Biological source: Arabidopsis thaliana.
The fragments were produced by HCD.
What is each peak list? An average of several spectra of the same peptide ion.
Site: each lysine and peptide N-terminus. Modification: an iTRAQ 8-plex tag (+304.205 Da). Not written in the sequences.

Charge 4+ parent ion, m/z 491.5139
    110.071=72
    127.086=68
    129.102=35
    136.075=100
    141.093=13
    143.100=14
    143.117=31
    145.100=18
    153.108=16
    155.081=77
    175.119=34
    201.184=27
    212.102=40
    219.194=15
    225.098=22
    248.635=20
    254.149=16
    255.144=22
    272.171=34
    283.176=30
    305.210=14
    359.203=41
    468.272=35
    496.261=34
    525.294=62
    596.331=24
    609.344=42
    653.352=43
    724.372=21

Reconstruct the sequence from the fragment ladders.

Given a precursor m/z of 491.5139 and a charge of 4+, the neutral mass equals 1962.026 Da.

Beginning at water plus a proton (19.018), read the y ions from the C-terminus:
y1 175.119: +156.101 = R
y2 272.171: +97.052 = P
y3 359.203: +87.032 = S
y4 496.261: +137.058 = H
y5 609.344: +113.083 = L/I
y6 724.372: +115.028 = D
Difference between MH+ and the last y ion: 1238.66 = residues not identified by this step

Here is the b series, read from the N-terminus and starting from a proton (1.007):
b1 468.272: +467.265 = Y with the terminal +304.21
b2 525.294: +57.022 = G
b3 596.331: +71.037 = A
b4 653.352: +57.021 = G

Joining the ladders at b 653.352 and y 724.372: 586.32 = residues not identified by this step

Combined: YGAG{586.32}DLHSPR. These steps give only the mass of each gap. L stands for leucine or isoleucine, which have the same mass.

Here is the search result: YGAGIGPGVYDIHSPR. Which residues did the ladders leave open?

586.32 = IGPGVY (calculated 586.311)
Peptide mass: 1962.027 Da (calculated).

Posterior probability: 0.99
Labelled peaks:
175.12 y1
272.17 y2
359.20 y3
496.26 y4
248.64 y4++
609.34 y5
724.37 y6
468.27 b1
525.29 b2
596.33 b3
653.35 b4
255.14 y2-NH3
127.09 internal GP-CO
155.08 internal GP
212.10 internal GPG
225.10 internal HS
254.15 internal PGV
110.07 immonium H
136.08 immonium Y
305.21 intact tag